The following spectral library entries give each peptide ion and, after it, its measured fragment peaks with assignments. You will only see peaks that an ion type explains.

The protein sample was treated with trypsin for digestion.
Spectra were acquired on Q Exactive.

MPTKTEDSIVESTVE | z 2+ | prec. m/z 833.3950
-----
148.060/47 = y1
229.119/65 = y2-18
247.129/78 = y2
327.203/21 = internal-PTK
330.163/13 = y3-18
458.238/30 = b4
493.237/15 = b9-18^2
502.242/23 = b9^2
551.774/11 = b10^2
688.336/13 = b6
803.360/22 = b7
890.393/37 = b8
985.470/31 = b9-18
1003.475/100 = b9
1084.531/13 = b10-18
1102.544/35 = b10
-----
Conf.: very high